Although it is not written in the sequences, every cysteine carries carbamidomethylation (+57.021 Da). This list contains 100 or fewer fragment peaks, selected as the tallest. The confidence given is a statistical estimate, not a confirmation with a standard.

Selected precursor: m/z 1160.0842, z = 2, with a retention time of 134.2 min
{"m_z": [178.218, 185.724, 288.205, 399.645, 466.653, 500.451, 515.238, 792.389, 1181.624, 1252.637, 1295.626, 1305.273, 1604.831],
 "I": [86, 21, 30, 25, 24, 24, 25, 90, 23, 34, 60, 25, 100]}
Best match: VWEQATPLVFQEVPYEDIR
Confidence: 0.60
Next best: another sequence or form (confidence 0.40)
Observed mass: 2318.154 Da
Annotated peaks: 288.21 = y2 +IR; 792.39 = y6; 1295.63 = y10; 1604.83 = y13 +PLV; 515.24 = y4-NH3

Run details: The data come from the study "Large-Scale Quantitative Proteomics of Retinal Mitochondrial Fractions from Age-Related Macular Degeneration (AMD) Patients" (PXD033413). The origin of the sample is Homo sapiens. The sample: material: retinal pigment epithelium, organelle-enriched fraction; clinical group: no AMD (Minnesota Grading System stage 1). For digestion, trypsin was used. The instrument used was Orbitrap Fusion Lumos.